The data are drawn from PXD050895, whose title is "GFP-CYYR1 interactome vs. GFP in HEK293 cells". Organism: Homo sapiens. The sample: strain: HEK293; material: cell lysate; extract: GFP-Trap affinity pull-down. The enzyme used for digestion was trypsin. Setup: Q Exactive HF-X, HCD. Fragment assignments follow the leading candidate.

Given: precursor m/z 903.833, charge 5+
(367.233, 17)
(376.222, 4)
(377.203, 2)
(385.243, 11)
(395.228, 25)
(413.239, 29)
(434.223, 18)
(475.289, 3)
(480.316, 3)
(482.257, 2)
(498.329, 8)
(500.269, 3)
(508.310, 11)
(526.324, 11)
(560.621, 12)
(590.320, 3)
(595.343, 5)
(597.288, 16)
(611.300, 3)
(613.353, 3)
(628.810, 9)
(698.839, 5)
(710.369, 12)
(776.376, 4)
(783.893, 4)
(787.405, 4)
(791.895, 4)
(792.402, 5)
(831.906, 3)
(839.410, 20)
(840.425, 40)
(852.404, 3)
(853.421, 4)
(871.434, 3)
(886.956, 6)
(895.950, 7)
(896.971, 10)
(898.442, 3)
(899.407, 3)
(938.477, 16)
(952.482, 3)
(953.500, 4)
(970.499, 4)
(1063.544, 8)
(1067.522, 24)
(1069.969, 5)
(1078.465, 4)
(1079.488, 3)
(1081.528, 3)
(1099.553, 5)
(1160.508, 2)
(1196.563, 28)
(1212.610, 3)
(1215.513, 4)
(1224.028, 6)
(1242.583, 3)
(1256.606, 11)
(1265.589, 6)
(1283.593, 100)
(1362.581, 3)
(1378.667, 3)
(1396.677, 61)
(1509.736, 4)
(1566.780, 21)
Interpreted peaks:
- 560.621: y15+++
- 590.320: y5
- 698.839: y12-H2O++
- 787.405: y21+++
- 791.895: y14++
- 792.402: y14++ isotope
- 831.906: y15-NH3++
- 840.425: y15++
- 852.404: y7
- 896.971: y16++
- 899.407: b14++
- 953.500: y17++
- 1063.544: y19++
- 1069.969: b17-NH3++
- 1078.465: b17++
- 1215.513: b20-NH3++
- 1224.028: b20++
- 1396.677: y12-H2O
Proposed peptide: QHEEFIWLHDSFVENEDYAGYIIPPAPPRPDFDASREK
Estimated probability: 0.90
Other contenders: -
Formula: C207H292N52O63
Calculated monoisotopic mass: 4514.1244 Da
Cleavages seen: 10 of 37
Source protein: Sorting nexin-6 (SNX6, Q9UNH7)
Location: 69-106
Protein's organism: Homo sapiens
Measured neutral mass: 4514.129 Da